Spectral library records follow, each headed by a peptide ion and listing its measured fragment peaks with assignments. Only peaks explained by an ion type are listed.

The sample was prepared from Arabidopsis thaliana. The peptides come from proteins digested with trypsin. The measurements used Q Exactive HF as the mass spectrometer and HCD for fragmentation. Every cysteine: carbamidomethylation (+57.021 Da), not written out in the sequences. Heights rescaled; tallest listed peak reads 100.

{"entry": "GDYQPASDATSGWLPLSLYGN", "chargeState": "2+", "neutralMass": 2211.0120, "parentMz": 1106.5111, "moz": [136.076,763.398,353.145,280.165,292.128,298.176,133.061,411.259,190.082,211.144,183.149,371.155,336.118,574.323,876.482,221.092,173.056,746.375,335.135,364.187,201.123,249.160,553.264,464.176,442.194,159.091,543.240,277.154,446.165,466.229], "RelativeIntensity": [100.00,49.00,42.48,37.62,27.32,26.68,24.44,18.38,17.48,16.91,16.81,16.17,16.10,14.89,10.89,9.59,9.23,8.57,8.14,8.13,7.95,7.75,7.73,7.20,6.62,6.34,6.33,5.99,5.97,5.96], "label": ["immonium Y","y7","y3","internal-PLS-H2O","internal-YQ","internal-PLS","y1","internal-LPLS","y2","internal-LP","internal-LP-CO","internal-PASD","b3","internal-PLSLY","y8","internal-YG","b2","y7-NH3","y3-H2O","internal-SLY","internal-LS","internal-LY-CO","y5","b4","internal-PASDA","immonium W","internal-PASDAT","internal-LY","b4-H2O","y4"]}
Estimated confidence: 99%